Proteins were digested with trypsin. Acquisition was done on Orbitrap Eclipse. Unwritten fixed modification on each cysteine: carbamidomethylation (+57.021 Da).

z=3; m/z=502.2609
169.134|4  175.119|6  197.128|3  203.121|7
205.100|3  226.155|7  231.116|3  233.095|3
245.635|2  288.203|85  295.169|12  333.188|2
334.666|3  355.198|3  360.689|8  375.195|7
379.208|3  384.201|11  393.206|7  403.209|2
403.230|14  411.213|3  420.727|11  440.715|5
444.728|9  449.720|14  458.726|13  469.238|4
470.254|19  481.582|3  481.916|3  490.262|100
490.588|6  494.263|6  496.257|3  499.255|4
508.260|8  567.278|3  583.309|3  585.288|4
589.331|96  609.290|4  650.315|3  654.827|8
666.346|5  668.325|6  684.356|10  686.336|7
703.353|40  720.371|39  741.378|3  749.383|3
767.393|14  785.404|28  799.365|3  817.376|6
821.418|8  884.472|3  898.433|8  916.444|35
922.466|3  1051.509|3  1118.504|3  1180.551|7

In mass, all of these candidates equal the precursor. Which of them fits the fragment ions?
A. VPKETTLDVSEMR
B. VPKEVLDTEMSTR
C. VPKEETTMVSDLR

VPKEETTMVSDLR, labeled C. Matches (b and y ions) = 7 for A, 6 for B and 25 for C.

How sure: very strong
Fragment matches:
* 490.26 = y4
* 589.33 = y5
* 288.20 = y2
* 703.35 = y12^2
* 720.37 = y6
* 916.44 = b8
* 785.40 = b7
* 767.39 = b7-H2O
* 449.72 = b8-H2O^2
* 403.23 = y3
* 458.73 = b8^2
* 295.17 = y5^2
* 384.20 = b7-H2O^2
* 684.36 = b6
* 654.83 = y11^2
* 898.43 = b8-H2O
* 508.26 = b9^2
* 360.69 = y6^2
* 821.42 = y7
* 226.16 = int PK
* 1180.55 = y10
* 393.21 = b7^2
* 203.12 = int MV-CO
* 686.34 = int PKEETT
* 175.12 = y1
* 666.35 = b6-H2O
* 499.26 = b9-H2O^2
* 609.29 = b11^2
* 469.24 = y12^3
* 585.29 = int PKEET
* 169.13 = a2
* 496.26 = precursor-H2O^3
* 197.13 = b2
* 205.10 = int TM-CO
* 233.10 = int TM
* 231.12 = int MV
* 1051.51 = y9
* 922.47 = y8
* 355.20 = int PKE
* 411.21 = y7^2
* 583.31 = b5
* 245.64 = y4^2